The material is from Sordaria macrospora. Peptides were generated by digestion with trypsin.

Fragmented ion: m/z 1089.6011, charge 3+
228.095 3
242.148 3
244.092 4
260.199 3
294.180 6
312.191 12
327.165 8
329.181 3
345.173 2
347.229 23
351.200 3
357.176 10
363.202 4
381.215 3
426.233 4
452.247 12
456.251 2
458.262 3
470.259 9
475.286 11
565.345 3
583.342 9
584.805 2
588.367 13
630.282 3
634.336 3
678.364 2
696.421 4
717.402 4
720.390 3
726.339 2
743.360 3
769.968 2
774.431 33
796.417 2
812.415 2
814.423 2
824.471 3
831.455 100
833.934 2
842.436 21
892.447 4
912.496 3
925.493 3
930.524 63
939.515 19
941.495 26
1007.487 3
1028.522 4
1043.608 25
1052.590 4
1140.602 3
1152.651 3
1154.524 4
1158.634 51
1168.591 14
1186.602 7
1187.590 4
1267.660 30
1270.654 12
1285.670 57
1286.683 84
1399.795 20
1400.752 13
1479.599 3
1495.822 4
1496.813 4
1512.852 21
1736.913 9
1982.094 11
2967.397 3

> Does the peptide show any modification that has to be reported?
Nope.

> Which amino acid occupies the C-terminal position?
K, that is, lysine.

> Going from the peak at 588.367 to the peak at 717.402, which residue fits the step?
A difference of 129.035 is observed; it matches glutamate (E), residue mass 129.043.

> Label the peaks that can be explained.
242.148 -> LQ internal; 244.092 -> QD internal; 260.199 -> y2; 294.180 -> PLT-H2O internal; 312.191 -> PLT internal; 329.181 -> LQS internal; 347.229 -> y3; 357.176 -> LQD internal; 458.262 -> y4-NH3; 470.259 -> LLQD internal; 475.286 -> y4; 583.342 -> PLTSAL internal; 584.805 -> b12-H2O++; 588.367 -> y5; 630.282 -> b6; 634.336 -> b13-H2O++; 717.402 -> y6; 726.339 -> b7-NH3; 743.360 -> b7; 774.431 -> y7; 814.423 -> y8-NH3; 831.455 -> y8; 833.934 -> b17-NH3++; 842.436 -> b8; 925.493 -> b19-H2O++; 930.524 -> y9; 941.495 -> b9; 1028.522 -> b10; 1043.608 -> y10; 1158.634 -> y11; 1168.591 -> b12-H2O; 1186.602 -> b12; 1267.660 -> b13-H2O; 1285.670 -> b13; 1286.683 -> y12; 1399.795 -> y13; 1495.822 -> b15; 1496.813 -> b15 13C; 1512.852 -> y14; 1736.913 -> b18-H2O; 1982.094 -> y19

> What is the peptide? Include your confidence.
KDNTNGLVVSGTVPLTSALLQDIVGGELQSLK, 0.98

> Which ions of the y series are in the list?
y2, y3, y4, y5, y6, y7, y8, y9, y10, y11, y12, y13, y14 and y19.

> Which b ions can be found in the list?
b6, b7, b8, b9, b10, b12, b13 and b15.

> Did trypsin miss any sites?
1 left uncut: after K1.